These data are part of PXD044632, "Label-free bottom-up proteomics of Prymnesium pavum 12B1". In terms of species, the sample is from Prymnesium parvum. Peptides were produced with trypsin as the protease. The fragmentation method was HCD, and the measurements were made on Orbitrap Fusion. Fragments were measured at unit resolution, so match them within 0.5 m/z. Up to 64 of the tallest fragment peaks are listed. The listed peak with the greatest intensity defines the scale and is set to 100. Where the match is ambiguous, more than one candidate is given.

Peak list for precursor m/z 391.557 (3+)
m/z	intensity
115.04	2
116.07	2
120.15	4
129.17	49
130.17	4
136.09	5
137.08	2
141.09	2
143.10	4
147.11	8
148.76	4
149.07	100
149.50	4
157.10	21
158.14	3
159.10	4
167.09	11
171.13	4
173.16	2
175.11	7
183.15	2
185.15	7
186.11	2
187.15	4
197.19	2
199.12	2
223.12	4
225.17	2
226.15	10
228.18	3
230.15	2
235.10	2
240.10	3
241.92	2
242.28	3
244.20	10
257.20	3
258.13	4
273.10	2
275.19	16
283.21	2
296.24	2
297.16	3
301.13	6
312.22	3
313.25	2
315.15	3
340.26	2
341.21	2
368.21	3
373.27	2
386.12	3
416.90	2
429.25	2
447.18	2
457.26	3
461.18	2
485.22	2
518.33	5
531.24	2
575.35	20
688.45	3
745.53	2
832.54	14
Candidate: LAGVSGLGGADKK
Probability correct: 99%
Molecular formula: C50H89N15O17
Theoretical neutral mass: 1171.6561 Da
Cleavages seen: 9 of 12
Source protein: Uncharacterized protein (AB1Y20_006660, A0AB34J0Z0)
Residues: 148-160
Observed mass: 1171.649 Da
Order not shown by the fragments: L1-A2, G9-D11
Ion assignments: 129.17 (y1-H2O+), 147.11 (y1+), 157.10 (a2+), 167.09 (b2-H2O+), 185.15 (b2+), 242.28 (b3+), 257.20 (y2-H2O+), 275.19 (y2+), 341.21 (b4+), 518.33 (y5+), 575.35 (y6+), 688.45 (y7+), 745.53 (y8+), 832.54 (y9+)